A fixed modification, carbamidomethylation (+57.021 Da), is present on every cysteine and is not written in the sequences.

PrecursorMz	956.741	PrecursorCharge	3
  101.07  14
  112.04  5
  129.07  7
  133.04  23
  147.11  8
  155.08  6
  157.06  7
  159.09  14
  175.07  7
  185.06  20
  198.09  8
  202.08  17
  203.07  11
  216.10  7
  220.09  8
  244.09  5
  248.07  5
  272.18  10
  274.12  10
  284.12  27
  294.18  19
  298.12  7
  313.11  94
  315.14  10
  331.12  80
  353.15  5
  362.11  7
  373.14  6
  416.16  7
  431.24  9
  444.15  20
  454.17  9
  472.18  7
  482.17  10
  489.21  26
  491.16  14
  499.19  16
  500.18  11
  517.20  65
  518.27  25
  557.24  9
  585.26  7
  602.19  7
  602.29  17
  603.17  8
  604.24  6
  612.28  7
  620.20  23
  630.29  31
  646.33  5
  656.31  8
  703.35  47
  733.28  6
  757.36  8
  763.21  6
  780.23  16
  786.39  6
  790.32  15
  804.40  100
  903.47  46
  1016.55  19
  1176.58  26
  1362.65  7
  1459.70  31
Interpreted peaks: 147.11 y1, 294.18 y2, 431.24 y3, 518.27 y4, 646.33 y5, 703.35 y6, 804.40 y7, 903.47 y8, 1016.55 y9, 1176.58 y10, 1362.65 y12, 1459.70 y13, 203.07 b2, 331.12 b3, 517.20 b4, 630.29 b5, 790.32 b6, 786.39 y7-H2O, 185.06 b2-H2O, 313.11 b3-H2O, 499.19 b4-H2O, 500.18 b4-NH3, 612.28 b5-H2O, 175.07 a2, 489.21 a4, 602.29 a5, 155.08 int(PG), 198.09 int(SQ-H2O), 202.08 int(SN), 216.10 int(SQ), 244.09 int(NE), 248.07 int(CS), 274.12 int(IC), 284.12 int(PGE), 315.14 int(QW), 362.11 int(CSN), 373.14 int(NEE), 444.15 int(ECPG), 491.16 int(CSNE), 557.24 int(PGECL), 656.31 int(PGECLV), 101.07 immonium Q, 133.04 immonium C(cam), 159.09 immonium W
Assignment: N[+0.9840]SQWICSNEECPGECLVTGQSHFK
Probability: 0.90
Alternatives: NSQ[+0.9840]WICSNEECPGECLVTGQSHFK 0.10
Calculated mass: 2867.1949 Da; Matched intensity: 85%; Bond coverage: 17 of 23; From protein: von Willebrand factor (VWF, P04275); Organism: Homo sapiens; Neutral mass: 2867.201 Da

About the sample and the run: Species of origin: Homo sapiens. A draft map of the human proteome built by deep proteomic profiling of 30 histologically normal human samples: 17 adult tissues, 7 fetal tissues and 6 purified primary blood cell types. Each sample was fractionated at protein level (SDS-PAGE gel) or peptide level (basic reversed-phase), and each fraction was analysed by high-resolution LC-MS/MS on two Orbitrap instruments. Recorded for this sample: clinical group: histologically normal; time: adult; material: platelets; extract: basic reversed-phase peptide fractionation; method: basic reversed-phase fractionation, LTQ Orbitrap Velos; fraction: 14. enzyme=trypsin. Fragment ions were generated by HCD.